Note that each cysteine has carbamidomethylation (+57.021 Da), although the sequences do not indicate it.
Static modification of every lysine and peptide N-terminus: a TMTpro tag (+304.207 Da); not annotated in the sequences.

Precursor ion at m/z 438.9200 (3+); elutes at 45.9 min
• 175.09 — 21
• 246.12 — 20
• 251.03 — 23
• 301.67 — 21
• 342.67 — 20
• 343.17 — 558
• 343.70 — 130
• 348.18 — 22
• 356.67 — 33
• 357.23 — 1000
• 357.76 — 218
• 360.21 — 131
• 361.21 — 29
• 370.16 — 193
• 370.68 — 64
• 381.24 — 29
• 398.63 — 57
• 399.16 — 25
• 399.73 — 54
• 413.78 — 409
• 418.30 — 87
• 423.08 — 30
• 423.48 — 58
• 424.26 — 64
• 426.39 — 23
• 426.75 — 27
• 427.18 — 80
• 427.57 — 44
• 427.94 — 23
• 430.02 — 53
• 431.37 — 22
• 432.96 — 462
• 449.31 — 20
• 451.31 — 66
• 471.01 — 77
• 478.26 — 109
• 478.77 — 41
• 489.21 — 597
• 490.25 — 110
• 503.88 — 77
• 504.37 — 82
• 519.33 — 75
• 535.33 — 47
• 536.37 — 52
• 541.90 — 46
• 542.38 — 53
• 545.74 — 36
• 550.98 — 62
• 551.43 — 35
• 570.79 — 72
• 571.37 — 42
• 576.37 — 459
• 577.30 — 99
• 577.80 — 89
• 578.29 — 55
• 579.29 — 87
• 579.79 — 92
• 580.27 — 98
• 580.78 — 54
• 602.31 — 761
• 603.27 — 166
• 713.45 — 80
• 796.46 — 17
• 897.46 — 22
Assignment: LTGHLENAR
Estimated probability: 99%
Next best: none in contention
Mods: only the fixed ones; Monoisotopic mass: 1313.7376 Da; Explained intensity: 71%; Protein's organism: Streptomyces formicae; Measured neutral mass: 1313.738 Da; Residues the ladder does not order: none
Assignments: [(357.23, "b4^2"), (602.31, "y5"), (489.21, "y4"), (343.17, "y3-NH3"), (432.96, "p-H2O^3"), (576.37, "b3"), (413.78, "b5^2"), (370.16, "y6^2"), (603.27, "y5 iso1"), (360.21, "y3"), (490.25, "y4 iso1"), (478.26, "b6^2"), (577.30, "b3 iso1"), (418.30, "b1"), (713.45, "b4"), (519.33, "b2"), (570.79, "b8^2"), (535.33, "b7^2"), (897.46, "y8"), (301.67, "y5^2"), (175.09, "y1"), (449.31, "y8^2"), (246.12, "y2"), (796.46, "y7")]

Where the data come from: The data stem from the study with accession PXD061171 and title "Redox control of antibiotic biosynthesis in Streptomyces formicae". The analysed material came from Streptomyces formicae. The sample: material: whole-cell biomass; medium: SFM agar; time: 5 days growth. Proteins were proteolysed with trypsin. Recorded with CID fragmentation (instrument: Orbitrap Eclipse). Expect fragment mass errors of up to 0.5 m/z.